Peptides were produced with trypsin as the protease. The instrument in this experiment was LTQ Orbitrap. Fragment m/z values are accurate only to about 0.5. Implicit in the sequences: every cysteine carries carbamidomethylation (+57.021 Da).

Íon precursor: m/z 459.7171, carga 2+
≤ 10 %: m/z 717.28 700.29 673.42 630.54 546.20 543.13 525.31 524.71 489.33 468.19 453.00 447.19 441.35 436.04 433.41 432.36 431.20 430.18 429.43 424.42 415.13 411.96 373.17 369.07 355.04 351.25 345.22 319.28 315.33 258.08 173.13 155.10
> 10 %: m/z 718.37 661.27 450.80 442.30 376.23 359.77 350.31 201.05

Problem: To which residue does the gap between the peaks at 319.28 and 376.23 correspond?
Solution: The separation is 56.95, consistent with glycine (G) at residue mass 57.02.

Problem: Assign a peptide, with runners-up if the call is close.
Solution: AEGDGLGGSR
Probability correct: 0.99

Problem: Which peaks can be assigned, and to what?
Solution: a2 173.13; b2 201.05; b3 258.08; y3 319.28; a4 345.22; y8^2+ 359.77; y4 376.23; y9^2+ 424.42; precursor-H2O^2+ 450.80; y5 489.33; b6-H2O 525.31; b6 543.13; y6 546.20; y7 661.27; y8-H2O 700.29; y8 718.37

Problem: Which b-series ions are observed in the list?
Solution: b2, b3 and b6.

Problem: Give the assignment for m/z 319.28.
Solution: The m/z 319.28 peak is y3, meaning the last 3 residues (GSR), charge 1+.

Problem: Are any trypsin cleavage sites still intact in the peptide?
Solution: None.

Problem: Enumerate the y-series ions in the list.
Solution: y3, y4, y5, y6, y7, y8 and y9.